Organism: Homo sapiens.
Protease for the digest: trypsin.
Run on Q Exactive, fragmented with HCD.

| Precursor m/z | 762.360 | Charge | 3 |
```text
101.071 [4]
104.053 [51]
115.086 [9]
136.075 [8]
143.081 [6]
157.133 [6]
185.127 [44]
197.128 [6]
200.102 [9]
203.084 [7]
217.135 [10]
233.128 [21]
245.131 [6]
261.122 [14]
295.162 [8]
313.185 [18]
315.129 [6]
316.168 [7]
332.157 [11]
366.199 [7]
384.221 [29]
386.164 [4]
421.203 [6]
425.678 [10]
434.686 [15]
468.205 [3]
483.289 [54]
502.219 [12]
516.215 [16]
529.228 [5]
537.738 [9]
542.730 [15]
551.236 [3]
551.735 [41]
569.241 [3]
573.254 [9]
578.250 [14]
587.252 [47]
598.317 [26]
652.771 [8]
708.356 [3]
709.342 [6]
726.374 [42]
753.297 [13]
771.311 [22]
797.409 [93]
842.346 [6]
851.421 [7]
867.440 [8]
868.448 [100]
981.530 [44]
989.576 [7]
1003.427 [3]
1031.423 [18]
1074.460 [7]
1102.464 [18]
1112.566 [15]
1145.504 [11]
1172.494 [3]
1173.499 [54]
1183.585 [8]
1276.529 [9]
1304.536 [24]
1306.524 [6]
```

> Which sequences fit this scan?
ADR[Label:13C(6)15N(4)]DESSPYAAMLAAQDVAQR[Label:13C(6)15N(4)]
Est. probability: 99%

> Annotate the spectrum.
101.07 -> Q immonium | 104.05 -> M immonium | 115.09 -> int AA-CO | 136.08 -> Y immonium | 143.08 -> int AA | 185.13 -> y1 | 200.10 -> int AQ | 203.08 -> int AM | 217.14 -> int ML-CO | 233.13 -> int PY-CO | 245.13 -> int ML | 261.12 -> int PY | 313.19 -> y2 | 315.13 -> int AQD | 316.17 -> int AML | 332.16 -> int PYA | 384.22 -> y3 | 386.16 -> int AAQD | 425.68 -> b8-H2O^2 | 434.69 -> b8^2 | 468.21 -> b4 | 483.29 -> y4 | 516.22 -> b9^2 | 542.73 -> b10-H2O^2 | 551.74 -> b10^2 | 578.25 -> b11-H2O^2 | 587.25 -> b11^2 | 598.32 -> y5 | 652.77 -> b12^2 | 708.36 -> y6-H2O | 709.34 -> y6-NH3 | 726.37 -> y6 | 753.30 -> b7-H2O | 771.31 -> b7 | 797.41 -> y7 | 851.42 -> y8-NH3 | 868.45 -> y8 | 981.53 -> y9 | 1003.43 -> a9 | 1031.42 -> b9 | 1102.46 -> b10 | 1112.57 -> y10 | 1145.50 -> a11 | 1173.50 -> b11 | 1304.54 -> b12

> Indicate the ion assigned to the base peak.
Ion: y8. m/z: 868.448. Corresponds to the last 8 residues (AAQDVAQR), charge 1+.

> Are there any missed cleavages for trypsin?
There are none.